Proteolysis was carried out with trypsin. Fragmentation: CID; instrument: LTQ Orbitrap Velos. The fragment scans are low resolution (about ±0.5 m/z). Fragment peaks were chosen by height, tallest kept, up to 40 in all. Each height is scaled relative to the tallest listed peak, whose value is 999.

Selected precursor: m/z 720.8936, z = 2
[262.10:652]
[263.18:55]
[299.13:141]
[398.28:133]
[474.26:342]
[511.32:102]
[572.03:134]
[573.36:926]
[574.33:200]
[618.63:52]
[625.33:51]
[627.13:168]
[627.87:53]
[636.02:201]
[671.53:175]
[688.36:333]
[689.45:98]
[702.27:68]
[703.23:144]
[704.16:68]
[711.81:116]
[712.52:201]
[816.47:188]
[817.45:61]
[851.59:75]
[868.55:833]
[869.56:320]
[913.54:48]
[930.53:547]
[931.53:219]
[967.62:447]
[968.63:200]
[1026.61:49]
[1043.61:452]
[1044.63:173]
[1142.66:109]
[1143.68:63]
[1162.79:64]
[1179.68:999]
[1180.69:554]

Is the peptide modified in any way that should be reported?
No reportable modification.

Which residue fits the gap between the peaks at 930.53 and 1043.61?
Subtraction gives 113.08, which matches the residue mass of leucine or isoleucine (L/I) (113.08).

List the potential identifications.
VAQVINKDVPDSR
Match probability: 0.99

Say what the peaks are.
262.10 (y2), 299.13 (b3), 398.28 (b4), 474.26 (y4), 511.32 (b5), 572.03 (y10 2+), 573.36 (y5), 574.33 (y5 13C), 625.33 (b6), 636.02 (y11 2+), 671.53 (y12 2+), 688.36 (y6), 689.45 (y6 13C), 711.81 (precursor-H2O 2+), 816.47 (y7), 817.45 (y7 13C), 851.59 (b8-NH3), 868.55 (b8), 869.56 (b8 13C), 913.54 (y8-NH3), 930.53 (y8), 931.53 (y8 13C), 967.62 (b9), 968.63 (b9 13C), 1026.61 (y9-NH3), 1043.61 (y9), 1044.63 (y9 13C), 1142.66 (y10), 1143.68 (y10 13C), 1162.79 (b11-NH3), 1179.68 (b11), 1180.69 (b11 13C)

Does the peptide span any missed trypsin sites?
1, located after K7.